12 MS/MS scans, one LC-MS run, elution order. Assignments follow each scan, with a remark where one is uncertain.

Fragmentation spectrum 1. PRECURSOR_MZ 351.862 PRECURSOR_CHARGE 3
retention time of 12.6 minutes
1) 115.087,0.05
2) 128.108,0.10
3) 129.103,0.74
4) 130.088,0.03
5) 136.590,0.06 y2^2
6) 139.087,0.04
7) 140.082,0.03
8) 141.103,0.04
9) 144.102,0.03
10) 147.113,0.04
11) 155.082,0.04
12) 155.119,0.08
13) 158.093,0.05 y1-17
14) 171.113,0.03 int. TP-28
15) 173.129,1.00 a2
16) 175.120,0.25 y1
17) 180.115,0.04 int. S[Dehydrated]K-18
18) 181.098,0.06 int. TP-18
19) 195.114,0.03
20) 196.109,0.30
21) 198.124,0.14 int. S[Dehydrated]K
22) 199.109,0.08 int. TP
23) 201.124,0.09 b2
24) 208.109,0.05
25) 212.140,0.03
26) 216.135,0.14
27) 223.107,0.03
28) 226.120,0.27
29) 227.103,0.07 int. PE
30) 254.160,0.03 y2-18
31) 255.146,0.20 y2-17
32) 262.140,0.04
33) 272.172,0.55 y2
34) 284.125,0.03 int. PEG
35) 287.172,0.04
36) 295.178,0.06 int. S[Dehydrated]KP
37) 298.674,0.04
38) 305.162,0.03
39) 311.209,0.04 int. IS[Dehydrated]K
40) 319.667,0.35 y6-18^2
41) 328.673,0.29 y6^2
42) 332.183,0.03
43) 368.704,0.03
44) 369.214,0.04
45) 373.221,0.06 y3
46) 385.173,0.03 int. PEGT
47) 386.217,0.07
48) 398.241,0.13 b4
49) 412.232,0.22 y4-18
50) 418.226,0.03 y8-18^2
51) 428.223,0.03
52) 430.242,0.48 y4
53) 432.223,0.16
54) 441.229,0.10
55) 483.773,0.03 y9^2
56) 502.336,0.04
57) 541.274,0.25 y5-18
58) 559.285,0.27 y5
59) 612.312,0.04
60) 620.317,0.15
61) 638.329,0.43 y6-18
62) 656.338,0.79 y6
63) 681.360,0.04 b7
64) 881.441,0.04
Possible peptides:
- SIS[Dehydrated]KPEGTPR, 0.75
- SISKPE[Dehydrated]GTPR, 0.05
- something else, 0.20
Localization is not certain.

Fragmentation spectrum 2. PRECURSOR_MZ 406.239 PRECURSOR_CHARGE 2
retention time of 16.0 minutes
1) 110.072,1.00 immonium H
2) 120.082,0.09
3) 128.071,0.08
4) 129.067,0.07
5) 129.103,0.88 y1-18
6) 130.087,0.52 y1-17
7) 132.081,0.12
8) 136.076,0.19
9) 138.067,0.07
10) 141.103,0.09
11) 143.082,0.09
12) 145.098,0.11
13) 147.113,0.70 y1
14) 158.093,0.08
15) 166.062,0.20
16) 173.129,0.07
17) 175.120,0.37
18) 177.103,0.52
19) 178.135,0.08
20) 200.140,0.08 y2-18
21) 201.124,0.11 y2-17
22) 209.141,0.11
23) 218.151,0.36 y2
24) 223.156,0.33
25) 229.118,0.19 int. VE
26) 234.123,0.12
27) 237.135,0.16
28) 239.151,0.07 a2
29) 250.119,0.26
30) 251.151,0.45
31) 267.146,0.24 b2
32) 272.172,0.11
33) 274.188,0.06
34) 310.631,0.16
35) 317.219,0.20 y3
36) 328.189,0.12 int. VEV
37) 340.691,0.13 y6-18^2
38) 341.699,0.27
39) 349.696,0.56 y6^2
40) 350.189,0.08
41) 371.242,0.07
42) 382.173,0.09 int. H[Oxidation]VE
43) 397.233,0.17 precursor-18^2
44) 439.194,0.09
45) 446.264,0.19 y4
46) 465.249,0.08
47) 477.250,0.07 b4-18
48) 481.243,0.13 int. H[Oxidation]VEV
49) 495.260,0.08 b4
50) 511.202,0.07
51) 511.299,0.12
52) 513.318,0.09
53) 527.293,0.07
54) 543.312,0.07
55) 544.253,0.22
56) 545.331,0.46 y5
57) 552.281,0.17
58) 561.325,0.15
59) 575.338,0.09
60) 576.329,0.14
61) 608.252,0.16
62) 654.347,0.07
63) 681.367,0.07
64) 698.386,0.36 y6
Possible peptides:
- LH[Oxidation]VEVAK, 0.75
- something else, 0.25

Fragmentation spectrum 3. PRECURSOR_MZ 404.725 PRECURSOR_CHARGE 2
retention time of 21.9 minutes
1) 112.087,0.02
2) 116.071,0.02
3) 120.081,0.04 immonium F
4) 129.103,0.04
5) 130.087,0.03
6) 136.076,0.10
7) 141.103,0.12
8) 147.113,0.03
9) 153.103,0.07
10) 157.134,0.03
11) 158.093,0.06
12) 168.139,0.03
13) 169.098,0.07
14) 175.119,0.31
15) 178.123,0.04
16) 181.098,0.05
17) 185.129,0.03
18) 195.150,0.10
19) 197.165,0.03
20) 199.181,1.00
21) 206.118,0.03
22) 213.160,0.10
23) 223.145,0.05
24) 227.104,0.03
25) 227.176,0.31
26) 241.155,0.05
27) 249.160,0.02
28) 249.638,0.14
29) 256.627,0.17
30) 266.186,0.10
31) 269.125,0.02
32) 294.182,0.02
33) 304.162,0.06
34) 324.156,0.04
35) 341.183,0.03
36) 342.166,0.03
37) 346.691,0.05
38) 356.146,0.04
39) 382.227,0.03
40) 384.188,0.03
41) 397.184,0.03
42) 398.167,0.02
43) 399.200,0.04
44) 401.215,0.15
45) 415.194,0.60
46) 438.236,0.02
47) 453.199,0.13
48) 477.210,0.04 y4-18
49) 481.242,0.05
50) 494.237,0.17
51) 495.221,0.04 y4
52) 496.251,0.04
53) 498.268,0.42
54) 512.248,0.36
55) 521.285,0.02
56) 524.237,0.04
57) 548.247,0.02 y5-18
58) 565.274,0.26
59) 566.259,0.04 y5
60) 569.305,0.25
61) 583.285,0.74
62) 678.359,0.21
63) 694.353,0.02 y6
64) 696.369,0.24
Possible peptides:
- LKANFNT at M+1, 0.30
- LLSSEMK at M+1, 0.15
- LLSESMK at M+1, 0.10
- something else, 0.45
More than one peptide fits the precursor and some of the fragments.

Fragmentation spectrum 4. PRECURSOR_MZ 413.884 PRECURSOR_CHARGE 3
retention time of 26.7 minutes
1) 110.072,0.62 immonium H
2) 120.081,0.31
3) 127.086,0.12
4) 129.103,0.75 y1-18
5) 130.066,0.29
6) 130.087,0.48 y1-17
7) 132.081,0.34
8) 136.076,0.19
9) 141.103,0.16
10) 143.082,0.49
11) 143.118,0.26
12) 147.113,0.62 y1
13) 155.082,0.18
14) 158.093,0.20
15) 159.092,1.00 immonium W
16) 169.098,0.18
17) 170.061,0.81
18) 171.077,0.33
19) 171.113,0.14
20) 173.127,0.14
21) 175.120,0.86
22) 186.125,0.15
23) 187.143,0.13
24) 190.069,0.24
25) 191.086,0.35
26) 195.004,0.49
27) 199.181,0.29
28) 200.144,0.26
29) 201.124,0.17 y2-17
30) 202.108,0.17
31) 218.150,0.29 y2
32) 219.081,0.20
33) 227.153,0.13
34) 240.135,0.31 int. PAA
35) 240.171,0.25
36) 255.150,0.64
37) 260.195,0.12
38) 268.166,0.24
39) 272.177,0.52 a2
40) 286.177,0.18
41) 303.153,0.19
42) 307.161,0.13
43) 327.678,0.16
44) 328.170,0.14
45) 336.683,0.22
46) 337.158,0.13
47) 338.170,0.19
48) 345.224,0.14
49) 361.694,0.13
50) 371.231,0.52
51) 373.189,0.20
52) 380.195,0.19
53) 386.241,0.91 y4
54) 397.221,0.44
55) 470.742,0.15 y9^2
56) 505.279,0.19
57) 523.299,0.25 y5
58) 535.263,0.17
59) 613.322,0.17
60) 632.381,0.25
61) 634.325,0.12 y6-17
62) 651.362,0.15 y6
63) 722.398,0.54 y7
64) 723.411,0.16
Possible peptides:
- WLSMAQHPAAK, 0.99

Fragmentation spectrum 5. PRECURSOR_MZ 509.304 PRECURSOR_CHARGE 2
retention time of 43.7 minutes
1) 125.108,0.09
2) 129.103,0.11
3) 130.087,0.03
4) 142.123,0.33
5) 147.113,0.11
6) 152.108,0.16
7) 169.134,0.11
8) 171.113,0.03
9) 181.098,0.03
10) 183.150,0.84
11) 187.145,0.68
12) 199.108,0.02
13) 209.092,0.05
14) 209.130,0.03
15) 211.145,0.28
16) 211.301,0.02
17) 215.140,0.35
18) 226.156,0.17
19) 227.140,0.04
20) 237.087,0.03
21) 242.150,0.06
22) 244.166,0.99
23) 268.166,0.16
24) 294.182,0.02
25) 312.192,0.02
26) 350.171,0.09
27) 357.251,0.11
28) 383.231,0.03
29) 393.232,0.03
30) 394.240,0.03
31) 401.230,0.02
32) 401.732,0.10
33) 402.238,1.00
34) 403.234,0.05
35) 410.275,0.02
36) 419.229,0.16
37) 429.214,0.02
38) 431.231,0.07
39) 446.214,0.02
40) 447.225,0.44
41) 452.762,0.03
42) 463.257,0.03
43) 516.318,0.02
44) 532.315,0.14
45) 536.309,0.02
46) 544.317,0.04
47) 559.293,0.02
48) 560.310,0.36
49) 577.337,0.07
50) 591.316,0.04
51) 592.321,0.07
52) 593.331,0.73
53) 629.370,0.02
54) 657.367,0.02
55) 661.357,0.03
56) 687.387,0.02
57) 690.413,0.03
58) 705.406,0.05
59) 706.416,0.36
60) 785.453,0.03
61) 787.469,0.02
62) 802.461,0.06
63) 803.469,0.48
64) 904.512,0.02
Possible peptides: no confident match

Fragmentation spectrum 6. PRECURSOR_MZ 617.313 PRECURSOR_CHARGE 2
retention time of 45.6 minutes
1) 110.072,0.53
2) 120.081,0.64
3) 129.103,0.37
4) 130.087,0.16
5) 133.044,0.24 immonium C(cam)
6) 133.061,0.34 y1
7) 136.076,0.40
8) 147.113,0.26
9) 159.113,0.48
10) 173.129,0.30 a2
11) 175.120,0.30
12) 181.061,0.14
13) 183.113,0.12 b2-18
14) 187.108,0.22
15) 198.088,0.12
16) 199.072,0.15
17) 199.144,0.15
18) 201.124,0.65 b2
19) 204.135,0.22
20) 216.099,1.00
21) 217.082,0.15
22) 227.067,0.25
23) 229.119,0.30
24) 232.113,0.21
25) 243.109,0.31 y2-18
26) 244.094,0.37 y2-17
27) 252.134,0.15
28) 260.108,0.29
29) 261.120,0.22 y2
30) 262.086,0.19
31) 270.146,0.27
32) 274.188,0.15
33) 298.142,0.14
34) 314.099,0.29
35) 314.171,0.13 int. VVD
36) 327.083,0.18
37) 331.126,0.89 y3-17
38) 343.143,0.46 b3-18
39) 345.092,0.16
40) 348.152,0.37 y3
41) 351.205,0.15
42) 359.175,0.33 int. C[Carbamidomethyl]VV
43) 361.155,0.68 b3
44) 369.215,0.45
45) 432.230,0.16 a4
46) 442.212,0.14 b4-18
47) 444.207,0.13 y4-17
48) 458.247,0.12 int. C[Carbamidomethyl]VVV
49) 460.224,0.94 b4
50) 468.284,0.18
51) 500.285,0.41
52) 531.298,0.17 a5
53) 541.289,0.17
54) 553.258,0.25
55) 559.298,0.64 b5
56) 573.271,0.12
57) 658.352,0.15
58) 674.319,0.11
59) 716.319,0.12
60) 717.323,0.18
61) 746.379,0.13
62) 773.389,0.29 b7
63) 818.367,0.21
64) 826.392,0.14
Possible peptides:
- VTC[Carbamidomethyl]VVVDISQN, 0.99

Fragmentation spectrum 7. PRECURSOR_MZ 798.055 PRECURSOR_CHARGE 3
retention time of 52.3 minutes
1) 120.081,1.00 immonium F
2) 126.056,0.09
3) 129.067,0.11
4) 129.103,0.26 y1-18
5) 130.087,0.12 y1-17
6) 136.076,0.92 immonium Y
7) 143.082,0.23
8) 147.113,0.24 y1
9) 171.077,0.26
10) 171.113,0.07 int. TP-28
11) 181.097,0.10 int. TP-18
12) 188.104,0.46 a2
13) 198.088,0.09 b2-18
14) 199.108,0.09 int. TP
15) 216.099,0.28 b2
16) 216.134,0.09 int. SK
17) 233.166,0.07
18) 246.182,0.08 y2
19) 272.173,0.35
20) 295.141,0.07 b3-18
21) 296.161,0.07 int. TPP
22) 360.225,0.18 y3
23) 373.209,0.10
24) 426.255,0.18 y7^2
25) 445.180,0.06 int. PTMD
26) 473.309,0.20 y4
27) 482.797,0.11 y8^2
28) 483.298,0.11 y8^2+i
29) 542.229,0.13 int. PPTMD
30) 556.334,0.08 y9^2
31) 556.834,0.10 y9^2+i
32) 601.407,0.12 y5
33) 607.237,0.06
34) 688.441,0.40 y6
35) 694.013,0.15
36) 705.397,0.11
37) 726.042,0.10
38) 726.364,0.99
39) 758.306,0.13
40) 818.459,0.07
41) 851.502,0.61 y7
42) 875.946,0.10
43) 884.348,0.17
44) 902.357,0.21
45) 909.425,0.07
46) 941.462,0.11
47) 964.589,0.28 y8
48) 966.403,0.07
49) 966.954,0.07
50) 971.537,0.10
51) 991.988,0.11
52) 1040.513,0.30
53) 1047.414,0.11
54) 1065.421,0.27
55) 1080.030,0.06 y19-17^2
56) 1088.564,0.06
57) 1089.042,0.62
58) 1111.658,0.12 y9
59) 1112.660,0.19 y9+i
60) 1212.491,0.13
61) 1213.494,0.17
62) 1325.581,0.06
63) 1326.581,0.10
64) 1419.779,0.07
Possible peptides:
- NTPPTMDTDGSYFLYSKLNVK at M+1, 0.85
- something else, 0.15

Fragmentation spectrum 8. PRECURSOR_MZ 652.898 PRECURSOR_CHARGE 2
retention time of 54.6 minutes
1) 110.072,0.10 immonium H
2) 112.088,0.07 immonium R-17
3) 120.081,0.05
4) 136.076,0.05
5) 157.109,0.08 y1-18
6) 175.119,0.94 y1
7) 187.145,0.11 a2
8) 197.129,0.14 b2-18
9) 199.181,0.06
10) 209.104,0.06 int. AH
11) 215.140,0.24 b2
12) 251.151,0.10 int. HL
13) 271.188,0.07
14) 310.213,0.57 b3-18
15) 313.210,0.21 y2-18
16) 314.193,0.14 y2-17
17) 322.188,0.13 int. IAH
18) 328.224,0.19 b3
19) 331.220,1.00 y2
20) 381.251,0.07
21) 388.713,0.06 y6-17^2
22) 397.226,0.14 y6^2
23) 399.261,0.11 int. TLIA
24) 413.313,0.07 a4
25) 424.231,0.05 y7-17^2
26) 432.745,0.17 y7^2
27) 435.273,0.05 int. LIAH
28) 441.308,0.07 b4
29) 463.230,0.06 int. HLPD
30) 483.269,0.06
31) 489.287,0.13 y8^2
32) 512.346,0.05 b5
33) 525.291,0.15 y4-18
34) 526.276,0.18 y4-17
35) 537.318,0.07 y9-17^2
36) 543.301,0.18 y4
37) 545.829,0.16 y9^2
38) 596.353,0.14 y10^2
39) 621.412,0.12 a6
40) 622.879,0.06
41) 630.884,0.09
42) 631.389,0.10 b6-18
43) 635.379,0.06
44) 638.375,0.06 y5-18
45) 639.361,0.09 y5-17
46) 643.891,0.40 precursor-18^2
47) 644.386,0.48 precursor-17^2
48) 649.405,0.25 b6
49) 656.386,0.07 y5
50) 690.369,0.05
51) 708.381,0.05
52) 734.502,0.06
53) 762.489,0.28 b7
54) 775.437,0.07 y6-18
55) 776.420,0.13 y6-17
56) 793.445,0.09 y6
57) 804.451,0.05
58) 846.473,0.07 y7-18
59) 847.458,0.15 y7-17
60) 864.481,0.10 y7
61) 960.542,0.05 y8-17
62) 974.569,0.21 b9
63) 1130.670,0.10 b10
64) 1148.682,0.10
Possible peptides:
- LTLIAHLPDRR, 0.99

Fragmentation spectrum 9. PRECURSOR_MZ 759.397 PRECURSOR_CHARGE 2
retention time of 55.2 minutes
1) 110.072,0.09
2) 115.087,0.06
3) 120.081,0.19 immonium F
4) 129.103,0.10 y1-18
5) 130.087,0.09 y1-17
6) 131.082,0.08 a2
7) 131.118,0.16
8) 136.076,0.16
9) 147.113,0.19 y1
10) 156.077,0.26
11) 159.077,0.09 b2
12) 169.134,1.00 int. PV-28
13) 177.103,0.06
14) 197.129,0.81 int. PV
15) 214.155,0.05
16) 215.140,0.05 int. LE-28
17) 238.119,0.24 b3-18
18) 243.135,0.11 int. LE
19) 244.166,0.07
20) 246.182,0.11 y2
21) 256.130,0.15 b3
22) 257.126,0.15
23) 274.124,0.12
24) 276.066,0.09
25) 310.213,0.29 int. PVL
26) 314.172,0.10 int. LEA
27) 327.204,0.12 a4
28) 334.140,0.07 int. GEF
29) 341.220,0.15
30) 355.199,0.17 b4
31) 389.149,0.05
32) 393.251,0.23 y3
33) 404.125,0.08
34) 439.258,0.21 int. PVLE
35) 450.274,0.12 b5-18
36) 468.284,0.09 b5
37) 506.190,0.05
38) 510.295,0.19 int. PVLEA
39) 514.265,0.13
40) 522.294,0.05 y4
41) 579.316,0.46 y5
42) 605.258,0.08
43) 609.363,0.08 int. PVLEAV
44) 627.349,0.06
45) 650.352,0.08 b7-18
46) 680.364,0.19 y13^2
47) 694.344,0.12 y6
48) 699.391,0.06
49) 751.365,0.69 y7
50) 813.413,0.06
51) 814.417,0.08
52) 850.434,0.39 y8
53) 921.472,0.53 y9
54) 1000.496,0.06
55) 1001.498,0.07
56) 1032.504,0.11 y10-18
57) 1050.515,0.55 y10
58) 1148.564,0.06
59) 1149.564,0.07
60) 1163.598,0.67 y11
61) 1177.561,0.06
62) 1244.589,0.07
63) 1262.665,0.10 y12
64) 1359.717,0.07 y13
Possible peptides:
- GTPVLEAVGDGEFVK, 0.99

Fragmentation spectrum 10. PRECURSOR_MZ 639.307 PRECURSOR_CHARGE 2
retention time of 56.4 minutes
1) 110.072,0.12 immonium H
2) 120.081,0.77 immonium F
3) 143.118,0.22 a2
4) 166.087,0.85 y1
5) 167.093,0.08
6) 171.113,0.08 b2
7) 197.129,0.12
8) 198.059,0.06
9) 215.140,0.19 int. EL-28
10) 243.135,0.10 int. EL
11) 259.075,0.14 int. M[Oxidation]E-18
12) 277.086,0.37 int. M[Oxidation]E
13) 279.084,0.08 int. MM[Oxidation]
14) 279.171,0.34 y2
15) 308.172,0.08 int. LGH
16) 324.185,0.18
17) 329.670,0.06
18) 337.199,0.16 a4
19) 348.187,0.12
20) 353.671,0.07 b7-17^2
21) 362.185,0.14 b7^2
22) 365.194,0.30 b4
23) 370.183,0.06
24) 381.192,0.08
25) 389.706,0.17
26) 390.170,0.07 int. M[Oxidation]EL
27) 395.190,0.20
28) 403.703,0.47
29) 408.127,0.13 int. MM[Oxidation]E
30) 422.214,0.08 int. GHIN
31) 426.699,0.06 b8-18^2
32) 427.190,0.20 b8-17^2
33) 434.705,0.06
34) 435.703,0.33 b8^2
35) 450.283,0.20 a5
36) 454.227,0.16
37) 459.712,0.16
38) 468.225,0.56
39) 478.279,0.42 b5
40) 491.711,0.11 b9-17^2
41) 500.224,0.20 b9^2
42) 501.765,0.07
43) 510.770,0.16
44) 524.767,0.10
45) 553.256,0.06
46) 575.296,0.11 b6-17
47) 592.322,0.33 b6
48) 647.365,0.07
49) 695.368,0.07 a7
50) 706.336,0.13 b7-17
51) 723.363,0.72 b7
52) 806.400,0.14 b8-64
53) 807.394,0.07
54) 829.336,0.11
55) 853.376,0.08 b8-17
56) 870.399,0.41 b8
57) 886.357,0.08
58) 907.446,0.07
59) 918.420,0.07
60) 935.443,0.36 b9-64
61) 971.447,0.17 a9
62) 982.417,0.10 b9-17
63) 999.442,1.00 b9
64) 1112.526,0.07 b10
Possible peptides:
- GLGHINMM[Oxidation]ELF, 0.99

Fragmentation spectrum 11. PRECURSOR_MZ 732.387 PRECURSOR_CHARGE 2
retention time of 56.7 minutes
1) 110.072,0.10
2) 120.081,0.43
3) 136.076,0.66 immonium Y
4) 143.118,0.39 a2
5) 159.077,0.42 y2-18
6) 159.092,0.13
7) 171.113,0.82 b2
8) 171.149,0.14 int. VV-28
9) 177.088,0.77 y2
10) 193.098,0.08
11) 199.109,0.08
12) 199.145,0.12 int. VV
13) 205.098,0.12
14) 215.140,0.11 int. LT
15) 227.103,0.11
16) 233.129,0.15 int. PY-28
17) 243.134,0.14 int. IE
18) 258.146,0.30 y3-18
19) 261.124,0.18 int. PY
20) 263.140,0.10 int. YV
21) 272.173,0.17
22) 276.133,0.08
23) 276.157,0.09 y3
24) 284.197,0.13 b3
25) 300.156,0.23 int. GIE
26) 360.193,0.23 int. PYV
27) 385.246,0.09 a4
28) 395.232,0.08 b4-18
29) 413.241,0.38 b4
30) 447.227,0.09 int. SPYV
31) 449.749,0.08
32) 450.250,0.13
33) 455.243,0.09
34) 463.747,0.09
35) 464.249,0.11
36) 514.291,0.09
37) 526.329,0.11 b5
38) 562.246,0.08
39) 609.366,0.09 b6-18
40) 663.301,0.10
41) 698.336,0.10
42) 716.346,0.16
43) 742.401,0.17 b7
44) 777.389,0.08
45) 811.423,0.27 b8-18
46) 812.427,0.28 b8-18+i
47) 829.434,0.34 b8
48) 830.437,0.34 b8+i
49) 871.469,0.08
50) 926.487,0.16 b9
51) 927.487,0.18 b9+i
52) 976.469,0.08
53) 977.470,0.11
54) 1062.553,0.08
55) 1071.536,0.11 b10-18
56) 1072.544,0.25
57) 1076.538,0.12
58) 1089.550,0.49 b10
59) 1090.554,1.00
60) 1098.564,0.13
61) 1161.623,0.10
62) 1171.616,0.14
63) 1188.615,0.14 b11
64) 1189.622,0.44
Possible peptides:
- IGIELTDSPYVVAS, 0.99

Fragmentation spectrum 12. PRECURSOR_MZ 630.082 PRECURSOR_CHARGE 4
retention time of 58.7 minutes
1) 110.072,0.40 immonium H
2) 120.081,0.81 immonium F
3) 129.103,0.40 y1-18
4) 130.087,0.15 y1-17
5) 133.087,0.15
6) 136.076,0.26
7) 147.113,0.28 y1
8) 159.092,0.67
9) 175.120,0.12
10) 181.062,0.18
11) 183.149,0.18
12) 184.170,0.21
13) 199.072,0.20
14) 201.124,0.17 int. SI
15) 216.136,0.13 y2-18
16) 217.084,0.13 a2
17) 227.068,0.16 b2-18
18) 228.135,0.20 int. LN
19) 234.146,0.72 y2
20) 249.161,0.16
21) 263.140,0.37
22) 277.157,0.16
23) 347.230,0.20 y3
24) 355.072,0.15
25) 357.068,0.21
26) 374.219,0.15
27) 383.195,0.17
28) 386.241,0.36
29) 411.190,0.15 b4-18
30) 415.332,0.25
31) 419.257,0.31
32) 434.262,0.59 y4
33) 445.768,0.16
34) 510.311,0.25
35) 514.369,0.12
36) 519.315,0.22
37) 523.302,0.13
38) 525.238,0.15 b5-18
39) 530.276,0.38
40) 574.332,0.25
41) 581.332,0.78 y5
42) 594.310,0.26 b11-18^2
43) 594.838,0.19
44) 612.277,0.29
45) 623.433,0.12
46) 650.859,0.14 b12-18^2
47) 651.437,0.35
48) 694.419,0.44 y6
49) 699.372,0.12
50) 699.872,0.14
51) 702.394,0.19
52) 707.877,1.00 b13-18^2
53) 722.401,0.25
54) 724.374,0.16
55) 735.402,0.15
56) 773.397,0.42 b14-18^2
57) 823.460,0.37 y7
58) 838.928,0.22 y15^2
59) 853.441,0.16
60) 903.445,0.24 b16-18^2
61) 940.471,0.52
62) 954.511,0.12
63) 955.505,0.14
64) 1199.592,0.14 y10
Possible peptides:
- EDALNLK[Carbamidomethyl]GLGHINMMELFSISK, 0.30
- EDALNLKGLGH[Carbamidomethyl]INMMELFSISK, 0.05
- something else, 0.65
Localization is not certain.

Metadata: Sample: Homo sapiens. The digesting enzyme was trypsin. How were the spectra acquired? On Q Exactive, using HCD.